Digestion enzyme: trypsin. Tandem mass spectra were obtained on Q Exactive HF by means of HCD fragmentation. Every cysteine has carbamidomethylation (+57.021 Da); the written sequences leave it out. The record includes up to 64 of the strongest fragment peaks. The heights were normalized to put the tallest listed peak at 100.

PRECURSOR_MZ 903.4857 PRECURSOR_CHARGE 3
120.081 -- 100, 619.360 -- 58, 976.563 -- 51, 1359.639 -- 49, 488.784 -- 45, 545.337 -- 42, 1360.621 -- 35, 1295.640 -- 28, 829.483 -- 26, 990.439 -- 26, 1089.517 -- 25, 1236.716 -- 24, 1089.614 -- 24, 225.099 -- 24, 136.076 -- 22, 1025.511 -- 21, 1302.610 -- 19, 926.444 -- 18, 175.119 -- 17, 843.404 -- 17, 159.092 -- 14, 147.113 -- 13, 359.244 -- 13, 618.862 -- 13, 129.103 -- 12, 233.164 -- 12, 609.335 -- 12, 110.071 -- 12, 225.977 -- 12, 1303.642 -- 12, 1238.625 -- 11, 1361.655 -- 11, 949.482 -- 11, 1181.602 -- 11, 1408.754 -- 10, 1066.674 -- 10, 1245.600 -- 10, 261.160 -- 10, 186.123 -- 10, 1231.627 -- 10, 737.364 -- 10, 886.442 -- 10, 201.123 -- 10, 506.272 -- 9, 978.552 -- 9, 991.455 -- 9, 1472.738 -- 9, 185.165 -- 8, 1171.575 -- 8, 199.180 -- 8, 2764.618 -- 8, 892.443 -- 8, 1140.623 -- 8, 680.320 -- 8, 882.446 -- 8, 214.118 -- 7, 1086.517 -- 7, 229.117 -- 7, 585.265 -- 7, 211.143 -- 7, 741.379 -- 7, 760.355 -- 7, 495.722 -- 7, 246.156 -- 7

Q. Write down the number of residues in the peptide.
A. Residues: 25.

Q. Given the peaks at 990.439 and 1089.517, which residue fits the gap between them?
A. That is a gap of 99.078, so it matches valine (V) (residue mass 99.068).

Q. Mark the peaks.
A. 175.119 y1 | 246.156 y2 | 359.244 y3 | 609.335 y5 | 843.404 y7 | 990.439 y8 | 495.722 y8²⁺ | 1089.517 y9 | 1245.600 y11 | 1302.610 y12 | 1359.639 y13 | 680.320 y13²⁺ | 1472.738 y14 | 225.099 b2 | 506.272 b5 | 619.360 b6 | 976.563 b9 | 488.784 b9²⁺ | 1236.716 b11 | 618.862 b11²⁺ | 926.444 y8-CH4SO | 1025.511 y9-CH4SO | 1181.602 y11-CH4SO | 1238.625 y12-CH4SO | 1295.640 y13-CH4SO | 211.143 int IP | 214.118 int GGV | 233.164 int LF-CO | 261.160 int LF | 110.071 Imm-H | 120.081 Imm-F | 136.076 Imm-Y

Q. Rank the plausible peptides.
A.
- SHPALIPLFIFIGGGVVM[Oxidation]SM[Oxidation]SYLAR [confident]

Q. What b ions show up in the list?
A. b2, b5, b6, b9 and b11.

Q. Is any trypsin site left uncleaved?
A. It has none.